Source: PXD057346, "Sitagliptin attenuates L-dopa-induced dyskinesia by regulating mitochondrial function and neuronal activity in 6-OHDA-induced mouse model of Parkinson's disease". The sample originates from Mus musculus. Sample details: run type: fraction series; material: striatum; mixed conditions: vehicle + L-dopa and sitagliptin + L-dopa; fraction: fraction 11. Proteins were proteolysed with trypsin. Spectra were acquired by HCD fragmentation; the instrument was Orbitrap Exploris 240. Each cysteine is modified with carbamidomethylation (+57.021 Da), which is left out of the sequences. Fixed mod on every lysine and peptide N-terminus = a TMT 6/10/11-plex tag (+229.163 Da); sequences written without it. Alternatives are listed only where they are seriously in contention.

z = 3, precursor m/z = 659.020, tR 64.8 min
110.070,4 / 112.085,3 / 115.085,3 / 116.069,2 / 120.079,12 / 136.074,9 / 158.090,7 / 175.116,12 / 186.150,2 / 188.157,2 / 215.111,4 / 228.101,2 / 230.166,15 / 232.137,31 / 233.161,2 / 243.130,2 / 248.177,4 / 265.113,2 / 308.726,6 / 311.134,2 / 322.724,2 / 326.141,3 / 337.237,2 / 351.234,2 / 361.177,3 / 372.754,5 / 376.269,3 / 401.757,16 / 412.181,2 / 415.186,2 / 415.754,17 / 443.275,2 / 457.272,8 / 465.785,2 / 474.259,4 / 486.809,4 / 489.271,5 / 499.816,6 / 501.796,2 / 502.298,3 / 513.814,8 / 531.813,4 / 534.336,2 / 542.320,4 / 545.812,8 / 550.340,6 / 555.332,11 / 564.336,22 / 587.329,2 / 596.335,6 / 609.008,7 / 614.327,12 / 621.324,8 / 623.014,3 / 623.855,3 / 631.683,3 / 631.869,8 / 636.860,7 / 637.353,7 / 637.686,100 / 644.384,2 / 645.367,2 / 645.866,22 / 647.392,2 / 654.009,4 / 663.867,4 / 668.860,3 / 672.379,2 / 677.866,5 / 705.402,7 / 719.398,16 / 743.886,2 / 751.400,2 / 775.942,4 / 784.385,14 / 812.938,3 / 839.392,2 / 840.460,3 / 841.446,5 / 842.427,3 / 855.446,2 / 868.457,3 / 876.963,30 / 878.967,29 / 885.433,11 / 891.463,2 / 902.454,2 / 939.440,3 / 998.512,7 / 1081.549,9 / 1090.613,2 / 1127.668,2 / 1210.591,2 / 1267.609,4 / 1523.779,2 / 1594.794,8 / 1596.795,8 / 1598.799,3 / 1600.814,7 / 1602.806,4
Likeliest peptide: GKGEM[Oxidation]LTYFLEGR
Probability correct: 99%
Chemical formula: C83[13C]8H145N19[15N]2O25S
Intensity explained: 45%
Cleavages seen: 11 of 12
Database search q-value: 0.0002
Taxon: Mus musculus
Residues the ladder does not order: G1-K2
Peak identities: y1 (175.116), y2 (232.137), y3 (361.177), y4 (474.259), y5 (621.324), y6 (784.385), y7 (885.433), y8 (998.512), b2^2 (322.724), b3^2 (351.234), b4^2 (415.754), b5^2 (489.271), b6 (1090.613), b6^2 (545.812), b7^2 (596.335), b8^2 (677.866), b9^2 (751.400), y1-17 (158.090), y2-17 (215.111), y9-64 (1081.549), y10-64 (1210.591), y11-64 (1267.609), b7-64 (1127.668), b7-18^2 (587.329), b8-18^2 (668.860), parent-64^3 (637.686), int TYF (412.181), imm R-17 (112.085), imm F (120.079), imm Y (136.074), tag ion (230.166)